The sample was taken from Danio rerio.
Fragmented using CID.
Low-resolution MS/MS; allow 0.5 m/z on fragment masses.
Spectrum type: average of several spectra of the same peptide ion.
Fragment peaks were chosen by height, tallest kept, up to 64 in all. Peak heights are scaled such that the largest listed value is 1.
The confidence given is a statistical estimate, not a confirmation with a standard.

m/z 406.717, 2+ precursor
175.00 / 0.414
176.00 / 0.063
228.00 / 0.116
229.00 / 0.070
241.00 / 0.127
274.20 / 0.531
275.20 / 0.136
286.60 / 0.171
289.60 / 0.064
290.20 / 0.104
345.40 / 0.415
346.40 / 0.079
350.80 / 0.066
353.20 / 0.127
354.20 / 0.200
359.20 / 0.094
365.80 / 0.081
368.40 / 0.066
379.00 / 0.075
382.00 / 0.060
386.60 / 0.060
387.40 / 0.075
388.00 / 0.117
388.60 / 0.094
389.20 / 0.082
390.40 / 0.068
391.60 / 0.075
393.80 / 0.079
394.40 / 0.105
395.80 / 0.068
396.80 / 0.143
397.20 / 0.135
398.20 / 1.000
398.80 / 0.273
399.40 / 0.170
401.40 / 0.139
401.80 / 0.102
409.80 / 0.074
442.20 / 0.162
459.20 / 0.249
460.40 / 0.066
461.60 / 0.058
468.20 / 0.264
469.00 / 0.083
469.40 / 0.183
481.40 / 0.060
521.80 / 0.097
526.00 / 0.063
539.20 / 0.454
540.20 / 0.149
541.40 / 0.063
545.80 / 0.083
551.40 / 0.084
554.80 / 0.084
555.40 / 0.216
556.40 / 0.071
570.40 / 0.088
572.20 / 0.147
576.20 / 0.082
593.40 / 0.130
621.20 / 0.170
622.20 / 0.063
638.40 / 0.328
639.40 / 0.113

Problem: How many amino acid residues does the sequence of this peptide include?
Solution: Peptide length = 7 residues.

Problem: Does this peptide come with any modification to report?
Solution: Yes, the peptide has cyclisation to pyroglutamate on E1.

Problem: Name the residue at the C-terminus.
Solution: R = arginine.

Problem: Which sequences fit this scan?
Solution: E(pyro)ELNAVR, confident, 99%

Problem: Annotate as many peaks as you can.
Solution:
m/z 175.00: y1
m/z 274.20: y2
m/z 345.40: y3
m/z 459.20: y4
m/z 572.20: y5
m/z 241.00: b2
m/z 354.20: b3
m/z 468.20: b4
m/z 539.20: b5
m/z 638.40: b6
m/z 621.20: b6-NH3
m/z 460.40: y4 M+1
m/z 540.20: b5 M+1
m/z 622.20: b6-NH3 M+1
m/z 639.40: b6 M+1

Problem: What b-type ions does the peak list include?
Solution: b2, b3, b4, b5 and b6.

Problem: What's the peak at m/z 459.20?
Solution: m/z 459.20 is y4: the last 4 residues (NAVR), charge 1+.

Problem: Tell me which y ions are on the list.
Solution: y1, y2, y3, y4 and y5.